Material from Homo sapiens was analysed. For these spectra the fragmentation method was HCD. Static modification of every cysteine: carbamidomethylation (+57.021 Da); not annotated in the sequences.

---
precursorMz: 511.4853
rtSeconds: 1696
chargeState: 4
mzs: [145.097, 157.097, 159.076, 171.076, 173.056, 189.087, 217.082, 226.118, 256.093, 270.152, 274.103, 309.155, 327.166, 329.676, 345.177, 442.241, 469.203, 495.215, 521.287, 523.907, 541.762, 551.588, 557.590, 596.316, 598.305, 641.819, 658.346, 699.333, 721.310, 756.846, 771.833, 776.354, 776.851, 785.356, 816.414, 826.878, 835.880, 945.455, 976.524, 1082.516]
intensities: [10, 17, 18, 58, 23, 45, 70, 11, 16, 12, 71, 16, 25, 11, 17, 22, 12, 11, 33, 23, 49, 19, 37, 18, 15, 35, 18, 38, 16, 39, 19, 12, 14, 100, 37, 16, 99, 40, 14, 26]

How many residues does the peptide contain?
The peptide is 19 residues long.

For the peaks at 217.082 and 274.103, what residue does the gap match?
The two peaks differ by 57.021; this matches glycine (G), residue mass 57.021.

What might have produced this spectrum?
{"TDGVTGN[+0.9840]DSLHESAHSMRK": "confident, 99%"}

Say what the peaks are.
mz,ion
785.356,y14++
835.880,y15++
274.103,b3
217.082,b2
541.762,y9++
189.087,a2
945.455,y8
756.846,y13++
699.333,y12++
816.414,y7
557.590,y15+++
641.819,y11++
521.287,y4
1082.516,y9
173.056,DG internal
523.907,y14+++
159.076,TG internal
658.346,y5
157.097,GV internal
256.093,b3-H2O
826.878,y15-H2O++
598.305,y10++
776.851,y14-NH3++
776.354,y14-H2O++
329.676,y5++

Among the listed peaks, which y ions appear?
y4, y5, y7, y8, y9, y10, y11, y12, y13, y14 and y15.

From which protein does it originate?
Collagen alpha-2(VI) chain (COL6A2, P12110), residues 948 to 966.

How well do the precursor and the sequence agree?
Error -0.1 ppm vs. calculated m/z 511.4854.